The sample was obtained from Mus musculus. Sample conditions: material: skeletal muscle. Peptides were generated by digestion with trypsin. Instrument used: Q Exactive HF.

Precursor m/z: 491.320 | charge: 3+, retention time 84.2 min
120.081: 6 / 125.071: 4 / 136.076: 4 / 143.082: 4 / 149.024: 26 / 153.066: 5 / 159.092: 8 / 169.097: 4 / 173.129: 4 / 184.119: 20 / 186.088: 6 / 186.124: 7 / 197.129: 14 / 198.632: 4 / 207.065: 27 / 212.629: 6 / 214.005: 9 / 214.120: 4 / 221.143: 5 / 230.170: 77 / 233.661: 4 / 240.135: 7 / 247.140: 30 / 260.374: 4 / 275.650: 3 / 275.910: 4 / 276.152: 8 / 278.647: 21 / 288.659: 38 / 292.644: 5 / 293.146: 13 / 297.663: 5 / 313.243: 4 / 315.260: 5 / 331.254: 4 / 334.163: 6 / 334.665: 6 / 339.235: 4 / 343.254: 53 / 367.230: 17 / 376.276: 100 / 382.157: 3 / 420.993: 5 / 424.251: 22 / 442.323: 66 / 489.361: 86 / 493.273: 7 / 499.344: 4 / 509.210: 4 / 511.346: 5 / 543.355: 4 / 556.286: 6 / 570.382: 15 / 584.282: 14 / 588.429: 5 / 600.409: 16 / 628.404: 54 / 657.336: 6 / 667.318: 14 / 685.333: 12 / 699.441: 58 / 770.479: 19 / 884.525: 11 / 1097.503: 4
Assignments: 376.276 (y_1 +K[TMT6plex]); 489.361 (y_2 +L); 588.429 (y_3 +V); 343.254 (b_1 +[TMT6plex]-L); 442.323 (b_2 +V); 628.404 (b_3 +W); 699.441 (b_4 +A); 770.479 (b_5 +A); 884.525 (b_6 +N); 315.260 (a_1); 600.409 (a_3); 143.082 (int(AA)); 186.088 (int(AN)); 186.124 (int(NV-CO)); 214.120 (int(NV)); 159.092 (Imm-W); 230.170 (whole tag)
Putative peptide: [TMT6plex]-LVWAANVLK[TMT6plex] [very strong]
Calculated monoisotopic mass: 1470.9328 Da
Backbone bonds with an ion: 8 of 8
Organism: Mus musculus
Precursor neutral mass: 1470.938 Da
Order taken from the database: none